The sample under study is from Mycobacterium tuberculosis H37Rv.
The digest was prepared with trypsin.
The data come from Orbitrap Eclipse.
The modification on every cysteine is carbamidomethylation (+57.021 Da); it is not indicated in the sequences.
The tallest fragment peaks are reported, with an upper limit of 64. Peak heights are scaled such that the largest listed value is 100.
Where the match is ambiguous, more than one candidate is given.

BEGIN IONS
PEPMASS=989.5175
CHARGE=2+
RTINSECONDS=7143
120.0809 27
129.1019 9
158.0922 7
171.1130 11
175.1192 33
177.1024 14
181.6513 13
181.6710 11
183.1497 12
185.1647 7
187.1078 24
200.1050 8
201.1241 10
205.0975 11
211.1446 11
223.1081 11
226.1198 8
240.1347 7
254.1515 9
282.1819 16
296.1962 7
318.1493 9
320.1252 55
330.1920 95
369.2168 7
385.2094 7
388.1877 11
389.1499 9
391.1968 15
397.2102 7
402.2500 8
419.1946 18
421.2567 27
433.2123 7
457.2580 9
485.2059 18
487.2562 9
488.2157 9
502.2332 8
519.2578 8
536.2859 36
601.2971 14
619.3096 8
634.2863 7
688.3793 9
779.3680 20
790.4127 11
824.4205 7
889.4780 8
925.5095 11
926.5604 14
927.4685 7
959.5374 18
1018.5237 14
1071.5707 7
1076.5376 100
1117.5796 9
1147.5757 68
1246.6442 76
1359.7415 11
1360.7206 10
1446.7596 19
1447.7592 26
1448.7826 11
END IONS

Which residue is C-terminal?
The residue is arginine (R).

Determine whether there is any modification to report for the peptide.
No modification to report.

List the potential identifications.
GFDVLSIVAPTVAGDDVFR, 99%

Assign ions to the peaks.
y10: 1076.5376
y12: 1246.6442
y11: 1147.5757
b3: 320.1252
y4: 536.2859
y1: 175.1192
y3: 421.2567
F immonium: 120.0809
y14 13C: 1447.7592
y7: 779.3680
y14: 1446.7596
b4: 419.1946
a4: 391.1968
a2: 177.1024
b6-H2O: 601.2971
b2: 205.0975
internal-VA: 171.1130
internal-LS: 201.1241
y4-NH3: 519.2578
b6: 619.3096
y5-NH3: 634.2863
y1-NH3: 158.0922
internal-VAPT: 369.2168

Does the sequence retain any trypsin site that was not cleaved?
None were missed.